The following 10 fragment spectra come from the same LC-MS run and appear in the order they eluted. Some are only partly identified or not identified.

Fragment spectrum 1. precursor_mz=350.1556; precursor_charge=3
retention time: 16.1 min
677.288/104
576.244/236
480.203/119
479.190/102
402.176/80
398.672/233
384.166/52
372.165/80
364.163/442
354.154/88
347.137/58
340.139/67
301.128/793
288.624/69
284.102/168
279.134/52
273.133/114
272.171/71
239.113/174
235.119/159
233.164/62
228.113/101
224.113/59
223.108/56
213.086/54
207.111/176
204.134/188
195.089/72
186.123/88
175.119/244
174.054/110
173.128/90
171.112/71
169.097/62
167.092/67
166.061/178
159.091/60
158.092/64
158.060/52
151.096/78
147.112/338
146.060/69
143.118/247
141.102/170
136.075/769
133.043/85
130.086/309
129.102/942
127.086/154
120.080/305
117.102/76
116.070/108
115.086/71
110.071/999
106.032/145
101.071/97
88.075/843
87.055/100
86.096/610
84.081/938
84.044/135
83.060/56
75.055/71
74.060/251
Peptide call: AYHTPDC(+57.02)GK
ID confidence: 99%
PTMs: carbamidomethylation on C7
Theoretical neutral mass: 1047.4444 Da
Precursor error: +0.6 ppm
Backbone bonds with an ion: 6 of 8
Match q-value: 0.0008
Annotation:
147.112,y1
74.060,y1++
204.134,y2
364.163,y3
479.190,y4
576.244,y5
288.624,y5++
677.288,y6
372.165,b3
129.102,y1-H2O
130.086,y1-NH3
186.123,y2-H2O
347.137,y3-NH3
398.672,y7-H2O++
480.203,y8-H2O++
354.154,b3-H2O
207.111,a2
384.166,YHT-H2O internal
402.176,YHT internal
84.081,K-NH3 immonium
110.071,H immonium
133.043,C(cam) immonium
136.075,Y immonium

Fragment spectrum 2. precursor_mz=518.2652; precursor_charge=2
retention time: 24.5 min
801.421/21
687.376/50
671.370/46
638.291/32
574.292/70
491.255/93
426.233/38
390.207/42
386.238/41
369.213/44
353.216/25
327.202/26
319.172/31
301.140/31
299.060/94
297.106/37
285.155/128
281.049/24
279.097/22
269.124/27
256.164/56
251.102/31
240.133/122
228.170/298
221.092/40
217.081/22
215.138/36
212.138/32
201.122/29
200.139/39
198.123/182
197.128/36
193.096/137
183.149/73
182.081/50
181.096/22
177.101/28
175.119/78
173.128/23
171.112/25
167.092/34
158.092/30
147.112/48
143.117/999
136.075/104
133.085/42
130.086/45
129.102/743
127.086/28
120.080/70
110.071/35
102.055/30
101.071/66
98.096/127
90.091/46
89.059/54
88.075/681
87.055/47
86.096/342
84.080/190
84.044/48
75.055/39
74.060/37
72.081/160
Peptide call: (+57.02)-LNIM(+15.99)TAGSR
ID confidence: 75%
Annotation:
175.119,y1
319.172,y3
390.207,y4
491.255,y5
638.291,y6
171.112,b1
285.155,b2
158.092,y1-NH3
574.292,y6-CH4SO
687.376,y7-CH4SO
801.421,y8-CH4SO
143.117,a1
74.060,T immonium
86.096,L/I immonium
87.055,N immonium

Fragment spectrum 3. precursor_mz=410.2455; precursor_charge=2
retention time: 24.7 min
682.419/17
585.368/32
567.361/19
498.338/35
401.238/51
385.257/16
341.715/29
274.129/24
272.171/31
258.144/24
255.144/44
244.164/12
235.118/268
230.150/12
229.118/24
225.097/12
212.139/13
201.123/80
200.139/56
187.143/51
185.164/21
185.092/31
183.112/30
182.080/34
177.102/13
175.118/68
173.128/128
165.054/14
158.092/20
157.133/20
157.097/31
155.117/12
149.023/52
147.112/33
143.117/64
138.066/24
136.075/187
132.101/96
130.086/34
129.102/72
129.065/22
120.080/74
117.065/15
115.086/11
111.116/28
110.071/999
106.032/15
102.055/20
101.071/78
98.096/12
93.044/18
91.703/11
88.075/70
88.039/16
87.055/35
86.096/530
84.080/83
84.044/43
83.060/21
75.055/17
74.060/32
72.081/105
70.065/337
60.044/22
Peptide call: HPSLLPR
ID confidence: 70%
Lower-ranked matches: HPSILPR (25%)
Annotation for the first candidate:
175.118,y1
272.171,y2
385.257,y3
498.338,y4
585.368,y5
682.419,y6
341.715,y6++
235.118,b2
158.092,y1-NH3
255.144,y2-NH3
567.361,y5-H2O
401.238,precursor-H2O++
157.097,PS-CO internal
173.128,SL-CO internal
183.112,SL-H2O internal
185.092,PS internal
201.123,SL internal
60.044,S immonium
70.065,P immonium
86.096,L/I immonium
110.071,H immonium

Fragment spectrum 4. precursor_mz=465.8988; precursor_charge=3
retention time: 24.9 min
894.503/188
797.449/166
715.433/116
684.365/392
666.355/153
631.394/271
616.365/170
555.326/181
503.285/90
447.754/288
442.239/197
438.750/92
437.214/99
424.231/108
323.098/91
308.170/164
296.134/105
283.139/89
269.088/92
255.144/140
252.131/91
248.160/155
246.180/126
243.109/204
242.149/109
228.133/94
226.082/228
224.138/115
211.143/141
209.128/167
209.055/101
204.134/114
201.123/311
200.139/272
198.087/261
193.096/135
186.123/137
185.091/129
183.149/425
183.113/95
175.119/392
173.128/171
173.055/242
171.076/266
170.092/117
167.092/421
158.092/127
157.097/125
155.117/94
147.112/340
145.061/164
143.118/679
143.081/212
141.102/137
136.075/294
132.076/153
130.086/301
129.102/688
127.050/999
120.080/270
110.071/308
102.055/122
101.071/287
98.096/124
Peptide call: GDNQSPIELH(+57.02)TK
ID confidence: 90%
PTMs: carbamidomethylation on H10
Theoretical neutral mass: 1394.6790 Da
Precursor error: -3.2 ppm
Backbone bonds with an ion: 8 of 11
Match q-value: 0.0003
Annotation:
147.112,y1
248.160,y2
442.239,y3
555.326,y4
684.365,y5
797.449,y6
894.503,y7
447.754,y7++
173.055,b2
129.102,y1-H2O
130.086,y1-NH3
424.231,y3-H2O
666.355,y5-H2O
438.750,y7-H2O++
269.088,b3-H2O
145.061,a2
437.214,ELH(+57.02) internal
101.071,Q immonium
102.055,E immonium
110.071,H immonium

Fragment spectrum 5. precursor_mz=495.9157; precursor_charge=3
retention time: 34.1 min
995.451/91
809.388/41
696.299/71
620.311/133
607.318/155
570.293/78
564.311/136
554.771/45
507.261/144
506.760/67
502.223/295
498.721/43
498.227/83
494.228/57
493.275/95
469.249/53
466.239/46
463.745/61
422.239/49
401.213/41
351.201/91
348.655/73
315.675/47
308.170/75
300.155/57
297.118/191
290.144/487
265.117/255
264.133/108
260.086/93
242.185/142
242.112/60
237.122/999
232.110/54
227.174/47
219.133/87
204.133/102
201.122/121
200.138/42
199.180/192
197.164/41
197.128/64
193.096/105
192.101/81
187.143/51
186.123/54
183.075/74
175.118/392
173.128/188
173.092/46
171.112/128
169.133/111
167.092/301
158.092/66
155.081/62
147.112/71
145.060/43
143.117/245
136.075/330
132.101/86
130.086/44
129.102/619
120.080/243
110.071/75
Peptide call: TYIIGELH(+57.02)PDDR
ID confidence: 75%
Annotation:
175.118,y1
290.144,y2
502.223,y4
696.299,y5
348.655,y5++
809.388,y6
995.451,y8
498.227,y8++
554.771,y9++
265.117,b2
158.092,y1-NH3
237.122,a2
300.155,IGE internal
110.071,H immonium
136.075,Y immonium

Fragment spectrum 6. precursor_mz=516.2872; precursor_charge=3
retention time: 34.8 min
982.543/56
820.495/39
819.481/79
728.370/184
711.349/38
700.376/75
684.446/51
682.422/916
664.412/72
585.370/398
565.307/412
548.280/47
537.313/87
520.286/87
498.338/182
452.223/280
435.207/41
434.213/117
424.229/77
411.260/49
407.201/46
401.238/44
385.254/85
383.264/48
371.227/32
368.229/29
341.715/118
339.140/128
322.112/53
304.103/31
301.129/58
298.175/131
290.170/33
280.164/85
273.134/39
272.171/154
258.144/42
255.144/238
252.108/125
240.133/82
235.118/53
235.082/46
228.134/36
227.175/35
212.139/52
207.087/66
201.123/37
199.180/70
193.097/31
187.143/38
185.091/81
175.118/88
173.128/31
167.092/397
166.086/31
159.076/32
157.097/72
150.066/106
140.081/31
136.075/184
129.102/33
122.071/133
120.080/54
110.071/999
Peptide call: (+57.02)-HGSIIYHPSLLPR
ID confidence: 50%
Lower-ranked matches: (+57.02)-HGSIIYHPSILPR (15%); H(+57.02)GSIIYHPSLLPR (5%)
Annotation for the first candidate:
175.118,y1
272.171,y2
385.254,y3
498.338,y4
585.370,y5
682.422,y6
341.715,y6++
819.481,y7
982.543,y8
252.108,b2
339.140,b3
452.223,b4
565.307,b5
728.370,b6
255.144,y2-NH3
368.229,y3-NH3
664.412,y6-H2O
401.238,y7-H2O++
434.213,b4-H2O
167.092,a1
424.229,a4
537.313,a5
700.376,a6
157.097,PS-CO internal
173.128,SI-CO internal
185.091,PS internal
199.180,II-CO internal
201.123,SI internal
227.175,II internal
235.118,HP internal
240.133,GSI-H2O internal
258.144,GSI internal
273.134,YH-CO internal
280.164,PSL-H2O internal
298.175,PSL internal
301.129,YH internal
371.227,GSII internal
411.260,PSLL internal
110.071,H immonium
136.075,Y immonium

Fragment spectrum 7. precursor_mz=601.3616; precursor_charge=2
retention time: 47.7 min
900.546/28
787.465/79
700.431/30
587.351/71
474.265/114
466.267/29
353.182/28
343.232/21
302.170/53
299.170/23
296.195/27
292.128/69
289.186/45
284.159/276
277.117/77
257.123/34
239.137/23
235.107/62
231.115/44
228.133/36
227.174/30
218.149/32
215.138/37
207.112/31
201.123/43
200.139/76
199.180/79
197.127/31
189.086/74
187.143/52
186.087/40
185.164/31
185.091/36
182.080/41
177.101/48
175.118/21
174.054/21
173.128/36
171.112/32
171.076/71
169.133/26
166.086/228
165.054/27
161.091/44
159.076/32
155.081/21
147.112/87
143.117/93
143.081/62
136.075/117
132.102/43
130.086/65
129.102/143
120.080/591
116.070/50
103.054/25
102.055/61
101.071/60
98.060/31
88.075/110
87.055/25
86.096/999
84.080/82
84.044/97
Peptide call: STILSILGQAAK
ID confidence: 99%
PTMs: none
Theoretical neutral mass: 1200.7078 Da
Precursor error: +0.7 ppm
Backbone bonds with an ion: 9 of 11
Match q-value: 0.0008
Annotation:
147.112,y1
218.149,y2
289.186,y3
474.265,y5
587.351,y6
700.431,y7
787.465,y8
900.546,y9
189.086,b2
302.170,b3
129.102,y1-H2O
130.086,y1-NH3
200.139,y2-H2O
201.123,y2-NH3
171.076,b2-H2O
284.159,b3-H2O
161.091,a2
143.081,AA internal
143.117,LG-CO internal
171.112,LG internal
186.087,GQ internal
187.143,TI-CO internal
197.127,TI-H2O internal
199.180,IL-CO internal
215.138,TI internal
227.174,IL internal
257.123,GQA internal
299.170,LGQ internal
84.044,Q-NH3 immonium
84.080,K-NH3 immonium
86.096,L/I immonium
101.071,Q immonium

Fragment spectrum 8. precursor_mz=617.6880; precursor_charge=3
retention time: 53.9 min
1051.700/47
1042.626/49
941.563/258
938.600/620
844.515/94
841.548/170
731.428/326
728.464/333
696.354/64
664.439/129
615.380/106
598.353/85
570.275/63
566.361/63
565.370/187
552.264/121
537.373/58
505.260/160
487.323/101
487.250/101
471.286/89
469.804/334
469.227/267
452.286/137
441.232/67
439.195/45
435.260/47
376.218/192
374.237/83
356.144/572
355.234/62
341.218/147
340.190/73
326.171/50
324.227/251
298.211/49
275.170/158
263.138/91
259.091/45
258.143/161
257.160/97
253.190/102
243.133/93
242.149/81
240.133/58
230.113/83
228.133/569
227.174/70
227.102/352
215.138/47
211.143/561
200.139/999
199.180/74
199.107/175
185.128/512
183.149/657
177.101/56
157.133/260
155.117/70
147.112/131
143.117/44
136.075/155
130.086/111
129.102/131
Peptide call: (+57.02)-GLLPEELTPLILETQK
ID confidence: 75%
Annotation:
147.112,y1
275.170,y2
376.218,y3
505.260,y4
731.428,y6
844.515,y7
941.563,y8
471.286,y8++
228.133,b2
341.218,b3
696.354,b6
129.102,y1-H2O
130.086,y1-NH3
257.160,y2-H2O
258.143,y2-NH3
487.250,y4-H2O
200.139,a2
324.227,LLP internal
356.144,PEE internal
441.232,ELTP internal
469.227,LPEE internal
570.275,PEELT internal

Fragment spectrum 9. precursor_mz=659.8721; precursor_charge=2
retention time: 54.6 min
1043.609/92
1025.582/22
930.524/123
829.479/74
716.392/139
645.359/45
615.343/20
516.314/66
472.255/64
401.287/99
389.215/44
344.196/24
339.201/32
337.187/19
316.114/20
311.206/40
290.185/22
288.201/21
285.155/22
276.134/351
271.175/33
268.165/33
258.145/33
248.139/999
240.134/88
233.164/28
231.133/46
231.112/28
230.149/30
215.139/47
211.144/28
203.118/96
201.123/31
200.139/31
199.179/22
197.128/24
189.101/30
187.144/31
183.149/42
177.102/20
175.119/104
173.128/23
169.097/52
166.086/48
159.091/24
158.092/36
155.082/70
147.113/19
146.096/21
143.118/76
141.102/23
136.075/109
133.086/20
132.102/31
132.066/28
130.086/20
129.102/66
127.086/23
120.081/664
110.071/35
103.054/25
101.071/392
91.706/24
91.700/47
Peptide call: (+57.02)-AFLTLAEDILR
ID confidence: 70%
Annotation:
175.119,y1
288.201,y2
401.287,y3
516.314,y4
645.359,y5
716.392,y6
829.479,y7
930.524,y8
1043.609,y9
276.134,b2
389.215,b3
158.092,y1-NH3
271.175,y2-NH3
472.255,b4-H2O
101.071,a1
248.139,a2
187.144,LT-CO internal
197.128,LT-H2O internal
215.139,LT internal
316.114,AED internal
120.081,F immonium

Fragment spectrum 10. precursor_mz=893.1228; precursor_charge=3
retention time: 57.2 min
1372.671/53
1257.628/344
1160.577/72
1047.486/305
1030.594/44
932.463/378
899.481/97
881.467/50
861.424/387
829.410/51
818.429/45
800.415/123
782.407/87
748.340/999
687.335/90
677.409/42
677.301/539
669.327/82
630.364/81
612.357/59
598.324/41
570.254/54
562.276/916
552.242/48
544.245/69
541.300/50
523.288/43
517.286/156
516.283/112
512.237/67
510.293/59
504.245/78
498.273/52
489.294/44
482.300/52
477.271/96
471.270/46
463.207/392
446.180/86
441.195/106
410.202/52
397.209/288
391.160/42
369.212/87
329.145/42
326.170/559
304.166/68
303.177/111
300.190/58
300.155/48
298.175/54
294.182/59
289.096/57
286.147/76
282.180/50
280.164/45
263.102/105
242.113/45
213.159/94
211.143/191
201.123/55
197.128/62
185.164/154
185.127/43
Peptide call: LVSATSGTTVLGAFDPLDAIADVC(+57.02)QR
ID confidence: 99%
PTMs: carbamidomethylation on C24
Theoretical neutral mass: 2676.3429 Da
Precursor error: +1.4 ppm
Backbone bonds with an ion: 14 of 25
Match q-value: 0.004
Annotation:
303.177,y2
463.207,y3
562.276,y4
677.301,y5
748.340,y6
861.424,y7
932.463,y8
1047.486,y9
1160.577,y10
1257.628,y11
1372.671,y12
213.159,b2
300.190,b3
818.429,b9
286.147,y2-NH3
446.180,y3-NH3
282.180,b3-H2O
541.300,b6-H2O
598.324,b7-H2O
800.415,b9-H2O
899.481,b10-H2O
185.164,a2
185.127,AI internal
201.123,TV internal
211.143,PL internal
263.102,FD internal
289.096,C(+57.02)Q internal
300.155,LDA internal
326.170,DPL internal
391.160,GAFD internal
397.209,PLDA internal
441.195,DPLD internal
510.293,PLDAI internal

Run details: The proteins had been digested by trypsin. The spectra were recorded with HCD fragmentation.